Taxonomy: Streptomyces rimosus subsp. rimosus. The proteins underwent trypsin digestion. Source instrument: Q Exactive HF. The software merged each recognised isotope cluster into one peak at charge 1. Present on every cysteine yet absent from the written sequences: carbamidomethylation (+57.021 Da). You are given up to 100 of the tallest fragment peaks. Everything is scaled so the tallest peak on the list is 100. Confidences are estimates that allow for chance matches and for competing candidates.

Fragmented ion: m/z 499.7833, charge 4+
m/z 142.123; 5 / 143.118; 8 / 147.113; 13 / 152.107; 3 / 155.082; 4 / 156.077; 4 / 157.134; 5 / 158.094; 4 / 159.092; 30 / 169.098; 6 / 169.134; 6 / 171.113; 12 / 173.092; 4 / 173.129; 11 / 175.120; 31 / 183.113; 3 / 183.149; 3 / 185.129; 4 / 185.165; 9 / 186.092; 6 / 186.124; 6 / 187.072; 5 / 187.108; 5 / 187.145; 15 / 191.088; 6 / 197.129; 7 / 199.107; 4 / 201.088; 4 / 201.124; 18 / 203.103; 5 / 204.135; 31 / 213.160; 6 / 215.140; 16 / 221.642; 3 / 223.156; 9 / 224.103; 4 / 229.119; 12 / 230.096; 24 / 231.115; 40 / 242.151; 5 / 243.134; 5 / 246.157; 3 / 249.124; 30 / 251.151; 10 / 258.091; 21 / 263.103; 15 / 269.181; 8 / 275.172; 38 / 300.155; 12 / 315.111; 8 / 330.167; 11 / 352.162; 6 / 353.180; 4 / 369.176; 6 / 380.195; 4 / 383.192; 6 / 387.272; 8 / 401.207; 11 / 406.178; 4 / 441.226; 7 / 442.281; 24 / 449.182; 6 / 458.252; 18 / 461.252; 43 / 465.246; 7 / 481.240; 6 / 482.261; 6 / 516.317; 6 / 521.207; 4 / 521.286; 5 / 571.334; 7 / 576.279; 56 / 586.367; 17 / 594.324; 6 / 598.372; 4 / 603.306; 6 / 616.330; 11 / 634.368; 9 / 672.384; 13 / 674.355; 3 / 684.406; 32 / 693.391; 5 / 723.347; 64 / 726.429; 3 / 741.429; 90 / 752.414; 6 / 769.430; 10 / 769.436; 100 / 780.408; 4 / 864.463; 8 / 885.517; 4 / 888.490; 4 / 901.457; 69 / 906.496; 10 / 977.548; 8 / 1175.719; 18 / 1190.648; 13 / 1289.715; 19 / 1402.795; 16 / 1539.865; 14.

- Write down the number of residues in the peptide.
  Number of residues: 17.

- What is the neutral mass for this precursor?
  Neutral mass = 4 × (m/z − 1.00728) = 1995.104 Da.

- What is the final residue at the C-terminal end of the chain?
  Arginine [R].

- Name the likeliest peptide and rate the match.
  LTELHIVNGLHPTLPWR (prob. 99%)

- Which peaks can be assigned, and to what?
  158.09 = y(1)-NH3 | 159.09 = W immonium | 175.12 = y(1) | 187.15 = a(2) | 197.13 = b(2)-H2O | 215.14 = b(2) | 380.20 = internal-ELH | 441.23 = y(3)-NH3 | 458.25 = y(3) | 481.24 = internal-TELH | 571.33 = y(4) | 594.32 = b(5) | 672.38 = y(5) | 693.39 = y(12)-NH3²⁺ | 752.41 = y(6)-NH3 | 769.44 = y(6) | 888.49 = y(7)-H2O | 906.50 = y(7) | 977.55 = b(9) | 1190.65 = y(10) | 1289.72 = y(11) | 1402.80 = y(12) | 1539.87 = y(13)

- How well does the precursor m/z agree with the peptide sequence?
  Theoretical m/z 499.7836; mass error -0.7 ppm.